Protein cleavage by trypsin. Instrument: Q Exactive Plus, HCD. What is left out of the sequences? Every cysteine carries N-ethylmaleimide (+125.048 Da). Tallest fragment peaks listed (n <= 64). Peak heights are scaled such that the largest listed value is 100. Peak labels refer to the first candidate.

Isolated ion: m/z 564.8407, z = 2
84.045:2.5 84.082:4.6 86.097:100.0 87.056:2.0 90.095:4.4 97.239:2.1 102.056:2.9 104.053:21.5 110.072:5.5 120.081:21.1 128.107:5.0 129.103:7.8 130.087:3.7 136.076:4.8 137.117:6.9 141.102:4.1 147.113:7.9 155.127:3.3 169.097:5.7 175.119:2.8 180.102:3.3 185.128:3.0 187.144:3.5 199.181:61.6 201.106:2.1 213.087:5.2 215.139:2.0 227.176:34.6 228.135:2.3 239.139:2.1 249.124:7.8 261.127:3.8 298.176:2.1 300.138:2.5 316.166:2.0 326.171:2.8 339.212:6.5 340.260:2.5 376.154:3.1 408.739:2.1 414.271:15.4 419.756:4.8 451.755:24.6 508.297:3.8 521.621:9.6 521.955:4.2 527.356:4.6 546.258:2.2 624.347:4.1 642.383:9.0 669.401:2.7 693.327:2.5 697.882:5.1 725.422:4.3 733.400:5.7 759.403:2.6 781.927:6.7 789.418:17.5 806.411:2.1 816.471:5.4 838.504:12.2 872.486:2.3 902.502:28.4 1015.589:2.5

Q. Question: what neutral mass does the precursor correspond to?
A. With 1.00728 as the proton mass, (m/z − 1.00728) × 2 = 1127.667 Da.

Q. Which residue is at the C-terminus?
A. Residue: lysine (K).

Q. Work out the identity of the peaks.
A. imm. K-NH3 84.082; imm. L/I 86.097; imm. M 104.053; y1-H2O 129.103; y1-NH3 130.087; y1 147.113; a2 199.181; b2 227.176; internal IM[Oxidation] 261.127; internal DLP 326.171; b3 340.260; internal IM[Oxidation]D 376.154; y4 414.271; y8-CH4SO++ 419.756; y8++ 451.755; y9++ 508.297; y5 527.356; y6 642.383; y7-CH4SO 725.422; y7 789.418; y8-CH4SO 838.504; y8 902.502; y9 1015.589

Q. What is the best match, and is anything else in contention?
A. IIIM[Oxidation]DLPGIK (confidence 0.99)

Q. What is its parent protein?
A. Ubiquitin carboxyl-terminal hydrolase MINDY-3 homolog (mindy3, Q9VWN5), residues 152 to 161.

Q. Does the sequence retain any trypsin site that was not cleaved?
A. Zero.

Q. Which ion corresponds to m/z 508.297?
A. Ion y9++ is the peak at m/z 508.297: the last 9 residues (IIMDLPGIK), charge 2+.